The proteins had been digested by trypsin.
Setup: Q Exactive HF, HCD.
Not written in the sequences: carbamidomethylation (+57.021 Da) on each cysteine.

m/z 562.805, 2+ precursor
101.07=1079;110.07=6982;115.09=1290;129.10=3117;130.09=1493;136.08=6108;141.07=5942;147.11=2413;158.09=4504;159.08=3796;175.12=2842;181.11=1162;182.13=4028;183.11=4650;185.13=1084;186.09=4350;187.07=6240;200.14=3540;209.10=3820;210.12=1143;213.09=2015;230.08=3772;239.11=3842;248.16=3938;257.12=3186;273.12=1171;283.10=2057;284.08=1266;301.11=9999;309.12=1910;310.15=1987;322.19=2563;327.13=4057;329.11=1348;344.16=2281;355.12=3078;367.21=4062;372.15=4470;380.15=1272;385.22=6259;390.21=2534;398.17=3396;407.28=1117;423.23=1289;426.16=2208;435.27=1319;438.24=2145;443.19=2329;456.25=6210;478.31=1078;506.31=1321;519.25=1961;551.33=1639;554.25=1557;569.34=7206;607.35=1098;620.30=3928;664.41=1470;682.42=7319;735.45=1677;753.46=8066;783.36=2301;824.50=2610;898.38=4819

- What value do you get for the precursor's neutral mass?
  Computed: 1123.595 Da. Method: (m/z − 1.00728) × 2.

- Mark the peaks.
  147.11 -> y1 +K; 248.16 -> y2 +T; 385.22 -> y3 +H; 456.25 -> y4 +A; 569.34 -> y5 +I; 682.42 -> y6 +I; 753.46 -> y7 +A; 824.50 -> y8 +A; 187.07 -> b2 +AD; 301.11 -> b3 +N; 372.15 -> b4 +A; 443.19 -> b5 +A; 129.10 -> y1-H2O; 130.09 -> y1-NH3; 367.21 -> y3-H2O; 438.24 -> y4-H2O; 551.33 -> y5-H2O; 664.41 -> y6-H2O; 735.45 -> y7-H2O; 283.10 -> b3-H2O; 284.08 -> b3-NH3; 355.12 -> b4-NH3; 426.16 -> b5-NH3; 159.08 -> a2; 273.12 -> a3; 344.16 -> a4; 158.09 -> int. NA-CO; 181.11 -> int. AH-CO; 185.13 -> int. AI; 186.09 -> int. NA; 209.10 -> int. AH; 230.08 -> int. DN; 239.11 -> int. HT; 257.12 -> int. NAA; 310.15 -> int. AHT; 322.19 -> int. IAH; 423.23 -> int. IAHT; 435.27 -> int. IIAH; 110.07 -> immonium H

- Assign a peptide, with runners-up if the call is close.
  ADNAAIIAHTK (almost certain)

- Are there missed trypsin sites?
  No missed sites.